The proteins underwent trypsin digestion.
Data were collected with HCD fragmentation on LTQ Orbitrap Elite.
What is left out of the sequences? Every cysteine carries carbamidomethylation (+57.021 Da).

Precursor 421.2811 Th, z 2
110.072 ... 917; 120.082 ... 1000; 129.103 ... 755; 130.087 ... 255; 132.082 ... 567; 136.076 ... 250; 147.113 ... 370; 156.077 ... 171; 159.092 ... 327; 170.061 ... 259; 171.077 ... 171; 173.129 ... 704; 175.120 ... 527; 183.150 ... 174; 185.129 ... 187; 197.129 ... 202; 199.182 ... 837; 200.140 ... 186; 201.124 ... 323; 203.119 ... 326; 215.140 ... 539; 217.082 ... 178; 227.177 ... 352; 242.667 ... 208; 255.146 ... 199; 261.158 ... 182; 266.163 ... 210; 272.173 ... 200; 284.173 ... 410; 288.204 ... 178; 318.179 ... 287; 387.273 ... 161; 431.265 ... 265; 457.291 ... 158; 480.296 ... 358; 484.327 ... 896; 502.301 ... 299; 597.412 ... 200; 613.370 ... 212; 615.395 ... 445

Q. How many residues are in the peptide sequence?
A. The peptide has 8 residues.

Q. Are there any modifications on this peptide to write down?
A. None to report.

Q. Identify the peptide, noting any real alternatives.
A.
#1 LLLALGNK (confidence 99%)

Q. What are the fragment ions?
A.
- y1-H2O, 129.103
- y1-NH3, 130.087
- y1, 147.113
- a2, 199.182
- b2, 227.177
- y2, 261.158
- y3, 318.179
- y4, 431.265
- y5, 502.301

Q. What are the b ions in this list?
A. b2.

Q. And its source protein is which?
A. Ribonucleotide-diphosphate reductase subunit (RNR21, Q5A0L0), residues 352 to 359.

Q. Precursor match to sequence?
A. Taking 421.2789 as the calculated m/z, the error equals +5.2 ppm.

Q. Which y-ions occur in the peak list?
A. y1, y2, y3, y4 and y5.